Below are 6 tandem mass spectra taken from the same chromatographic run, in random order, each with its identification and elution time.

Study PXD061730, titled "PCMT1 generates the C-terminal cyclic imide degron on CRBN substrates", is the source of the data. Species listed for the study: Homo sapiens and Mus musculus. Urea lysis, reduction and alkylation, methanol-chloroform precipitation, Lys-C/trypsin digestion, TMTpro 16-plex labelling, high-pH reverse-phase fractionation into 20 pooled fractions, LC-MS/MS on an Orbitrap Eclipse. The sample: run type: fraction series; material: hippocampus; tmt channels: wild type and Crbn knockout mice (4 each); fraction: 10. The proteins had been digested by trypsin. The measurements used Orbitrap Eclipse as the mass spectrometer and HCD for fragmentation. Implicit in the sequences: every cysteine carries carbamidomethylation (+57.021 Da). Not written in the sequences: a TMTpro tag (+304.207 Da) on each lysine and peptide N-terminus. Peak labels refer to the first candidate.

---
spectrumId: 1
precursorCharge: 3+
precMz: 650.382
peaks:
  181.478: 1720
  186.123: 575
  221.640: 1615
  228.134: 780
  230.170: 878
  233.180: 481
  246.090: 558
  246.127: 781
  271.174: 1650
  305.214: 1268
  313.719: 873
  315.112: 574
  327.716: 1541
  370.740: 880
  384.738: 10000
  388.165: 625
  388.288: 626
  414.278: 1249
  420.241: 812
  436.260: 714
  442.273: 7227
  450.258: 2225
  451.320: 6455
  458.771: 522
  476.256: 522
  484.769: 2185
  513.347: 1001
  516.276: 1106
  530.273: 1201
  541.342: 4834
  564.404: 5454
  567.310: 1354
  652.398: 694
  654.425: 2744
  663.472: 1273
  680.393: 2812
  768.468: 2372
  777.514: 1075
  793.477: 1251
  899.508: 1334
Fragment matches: {"y_1 +K": 451.320, "y_2 +I": 564.404, "y_3 +V": 663.472, "y_4 +N": 777.514, "b_1 +H": 442.273, "b_1^2+": 221.640, "b_2 +V": 541.342, "b_2^2+": 271.174, "b_3 +I": 654.425, "b_3^2+": 327.716, "b_4 +N": 768.468, "b_4^2+": 384.738, "b_5 +M": 899.508, "b_5^2+": 450.258, "b_6^2+ +C": 530.273, "a_1": 414.278, "a_2": 513.347, "internal IN": 228.134, "internal NM": 246.090, "internal CLN": 388.165, "cleaved tag": 305.214}
Candidate peptides:
#1 HVINMCLNVIK [near certain, 99%]
Elution time: 123.3 minutes

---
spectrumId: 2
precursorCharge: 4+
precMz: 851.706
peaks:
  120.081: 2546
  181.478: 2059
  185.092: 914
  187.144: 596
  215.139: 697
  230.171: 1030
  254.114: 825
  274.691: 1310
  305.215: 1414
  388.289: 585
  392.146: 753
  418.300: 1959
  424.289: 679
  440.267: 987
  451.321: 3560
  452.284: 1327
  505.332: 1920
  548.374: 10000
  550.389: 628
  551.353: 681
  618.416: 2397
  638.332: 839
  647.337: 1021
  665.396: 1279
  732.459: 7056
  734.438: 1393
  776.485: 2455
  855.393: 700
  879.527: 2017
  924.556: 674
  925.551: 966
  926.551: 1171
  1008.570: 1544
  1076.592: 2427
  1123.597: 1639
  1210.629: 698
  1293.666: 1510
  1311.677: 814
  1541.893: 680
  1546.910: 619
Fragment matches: {"y_1 +K": 451.321, "y_2 +P": 548.374, "y_2^2+": 274.691, "y_4 +GE": 734.438, "y_8": 1076.592, "b_1 +L": 418.300, "b_2 +S": 505.332, "b_3 +L": 618.416, "b_4 +N": 732.459, "b_5 +F": 879.527, "b_6 +E": 1008.570, "b_7 +D": 1123.597, "b_8 +S": 1210.629, "b_9 +T": 1311.677, "b_9-H2O": 1293.666, "internal PS": 185.092, "internal TL-CO": 187.144, "internal TL": 215.139, "internal FED": 392.146, "imm(F)": 120.081, "cleaved tag": 305.215}
Candidate peptides:
#1 LSLNFEDSTLSTATTLESIPSSAGEPK [near certain, 99%]
Elution time: 152.2 minutes

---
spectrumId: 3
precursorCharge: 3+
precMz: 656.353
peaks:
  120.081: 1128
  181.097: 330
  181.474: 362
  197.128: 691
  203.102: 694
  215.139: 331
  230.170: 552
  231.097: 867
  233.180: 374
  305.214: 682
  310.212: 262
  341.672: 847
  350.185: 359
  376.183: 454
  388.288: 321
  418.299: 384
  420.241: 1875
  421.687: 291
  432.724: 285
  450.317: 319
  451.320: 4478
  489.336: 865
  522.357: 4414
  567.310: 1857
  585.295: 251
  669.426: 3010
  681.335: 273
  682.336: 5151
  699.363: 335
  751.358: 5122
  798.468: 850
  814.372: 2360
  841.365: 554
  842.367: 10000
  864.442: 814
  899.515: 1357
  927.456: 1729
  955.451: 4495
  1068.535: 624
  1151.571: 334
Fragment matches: {"y_1 +K": 451.320, "y_2 +A": 522.357, "y_3 +F": 669.426, "y_4 +E": 798.468, "y_5 +T": 899.515, "b_1 +D": 420.241, "b_2 +F": 567.310, "b_3 +D": 682.336, "b_4 +C": 842.367, "b_5 +I": 955.451, "b_6 +I": 1068.535, "b_7-H2O": 1151.571, "a_4": 814.372, "a_5": 927.456, "internal IT-H2O": 197.128, "internal TE-CO": 203.102, "internal IT": 215.139, "internal TE": 231.097, "imm(F)": 120.081, "cleaved tag": 305.214}
Candidate peptides:
#1 DFDCIITEFAK [near certain, 99%]
Elution time: 155.1 minutes

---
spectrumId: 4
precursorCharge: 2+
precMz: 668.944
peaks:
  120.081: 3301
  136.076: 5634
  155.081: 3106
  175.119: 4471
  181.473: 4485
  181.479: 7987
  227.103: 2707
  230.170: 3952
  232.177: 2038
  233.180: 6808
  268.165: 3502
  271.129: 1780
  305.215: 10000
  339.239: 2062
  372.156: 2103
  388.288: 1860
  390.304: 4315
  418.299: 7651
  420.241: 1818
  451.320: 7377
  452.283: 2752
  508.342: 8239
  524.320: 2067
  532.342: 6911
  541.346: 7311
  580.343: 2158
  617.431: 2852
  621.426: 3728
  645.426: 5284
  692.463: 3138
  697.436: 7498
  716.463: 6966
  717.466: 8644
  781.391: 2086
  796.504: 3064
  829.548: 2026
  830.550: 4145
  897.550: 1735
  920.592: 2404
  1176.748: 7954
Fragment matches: {"y_1 +K": 451.320, "y_2 +G": 508.342, "y_3 +I": 621.426, "y_4 +A": 692.463, "b_1 +L": 418.299, "b_2 +N": 532.342, "b_3 +L": 645.426, "b_4 +A": 716.463, "b_5 +I": 829.548, "a_1": 390.304, "a_3": 617.431, "cleaved tag": 305.215}
Candidate peptides:
#1 LNLAIGK [near certain, 99%]
Elution time: 115.2 minutes

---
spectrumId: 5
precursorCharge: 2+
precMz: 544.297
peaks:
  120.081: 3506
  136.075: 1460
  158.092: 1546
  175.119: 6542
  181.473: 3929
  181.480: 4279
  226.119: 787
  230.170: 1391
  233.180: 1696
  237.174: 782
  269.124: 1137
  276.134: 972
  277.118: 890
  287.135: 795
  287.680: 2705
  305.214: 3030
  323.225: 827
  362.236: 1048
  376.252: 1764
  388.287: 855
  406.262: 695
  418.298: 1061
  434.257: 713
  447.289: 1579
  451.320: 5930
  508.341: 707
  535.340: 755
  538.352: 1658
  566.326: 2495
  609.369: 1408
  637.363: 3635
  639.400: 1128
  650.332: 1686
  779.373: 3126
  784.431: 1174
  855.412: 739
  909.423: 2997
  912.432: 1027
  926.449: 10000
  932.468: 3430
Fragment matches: {"y_1 +R": 175.119, "b_1 +G": 362.236, "b_3 +FG": 566.326, "b_4 +A": 637.363, "b_5 +F": 784.431, "y_1-NH3": 158.092, "y_2-NH3": 287.135, "a_4": 609.369, "internal FGA": 276.134, "imm(F)": 120.081, "cleaved tag": 305.214}
Candidate peptides:
#1 GFGAFER [near certain, 98%]
Elution time: 88.5 minutes

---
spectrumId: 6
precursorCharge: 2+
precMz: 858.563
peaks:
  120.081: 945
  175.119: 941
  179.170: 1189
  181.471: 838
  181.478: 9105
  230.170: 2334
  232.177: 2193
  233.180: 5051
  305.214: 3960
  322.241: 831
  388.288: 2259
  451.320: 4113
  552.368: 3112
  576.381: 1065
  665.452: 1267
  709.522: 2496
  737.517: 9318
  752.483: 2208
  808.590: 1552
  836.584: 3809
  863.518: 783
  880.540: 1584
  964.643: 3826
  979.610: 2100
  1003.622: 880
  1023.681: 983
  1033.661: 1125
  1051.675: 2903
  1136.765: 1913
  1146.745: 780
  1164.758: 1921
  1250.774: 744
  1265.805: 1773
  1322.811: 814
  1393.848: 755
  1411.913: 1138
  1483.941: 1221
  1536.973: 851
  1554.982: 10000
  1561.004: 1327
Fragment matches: {"y_1 +K": 451.320, "y_2 +T": 552.368, "y_3 +L": 665.452, "y_4 +S": 752.483, "y_5 +Q": 880.540, "y_6 +V": 979.610, "b_1 +K": 737.517, "b_2 +V": 836.584, "b_3 +Q": 964.643, "b_4 +S": 1051.675, "b_5 +L": 1164.758, "b_6 +T": 1265.805, "y_5-NH3": 863.518, "b_4-H2O": 1033.661, "b_5-H2O": 1146.745, "a_1": 709.522, "a_2": 808.590, "a_4": 1023.681, "a_5": 1136.765, "cleaved tag": 305.214}
Candidate peptides:
#1 KVQSLTK [near certain, 99%]
Elution time: 91.5 minutes